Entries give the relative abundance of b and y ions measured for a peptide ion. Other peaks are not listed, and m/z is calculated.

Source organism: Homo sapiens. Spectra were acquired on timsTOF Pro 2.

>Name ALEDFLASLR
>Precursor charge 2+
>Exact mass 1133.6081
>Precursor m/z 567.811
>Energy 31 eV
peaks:
446.272 / 79 = y4
559.356 / 100 = y5
576.266 / 82 = b5
706.425 / 19 = y6
821.452 / 96 = y7
950.494 / 79 = y8
//

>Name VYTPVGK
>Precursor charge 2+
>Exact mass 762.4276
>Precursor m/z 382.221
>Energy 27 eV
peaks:
263.139 / 39 = b2
303.203 / 59 = y3
400.255 / 51 = y4
501.303 / 100 = y5
664.366 / 38 = y6
//

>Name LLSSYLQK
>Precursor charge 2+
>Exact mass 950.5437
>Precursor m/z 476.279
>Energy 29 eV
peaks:
227.175 / 31 = b2
388.255 / 40 = y3
551.319 / 30 = y4
638.351 / 48 = y5
725.383 / 100 = y6
838.467 / 42 = y7
//

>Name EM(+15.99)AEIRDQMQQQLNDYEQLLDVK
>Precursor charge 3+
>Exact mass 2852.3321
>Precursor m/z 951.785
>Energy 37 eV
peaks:
361.208 / 68 = y3
474.292 / 53 = y4
752.830 / 100 = b12++
809.372 / 58 = b13++
867.439 / 95 = y14++
1007.541 / 45 = y8
1190.531 / 70 = b19++
1236.611 / 43 = y10
1349.695 / 61 = y11
1376.593 / 39 = b11
//

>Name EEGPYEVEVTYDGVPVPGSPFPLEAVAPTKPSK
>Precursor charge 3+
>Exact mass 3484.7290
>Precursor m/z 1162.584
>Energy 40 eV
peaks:
413.167 / 6 = b4
576.230 / 63 = b5
657.393 / 85 = y6
728.430 / 55 = y7
861.975 / 100 = y17++
898.536 / 90 = y9
933.384 / 66 = b8
960.035 / 75 = y19++
1032.452 / 36 = b9
1038.080 / 84 = y21++
1133.500 / 60 = b10
1177.126 / 86 = y23++
1227.649 / 55 = y24++
1277.184 / 68 = y25++
1341.705 / 64 = y26++
1391.239 / 56 = y27++
1567.680 / 6 = b14
//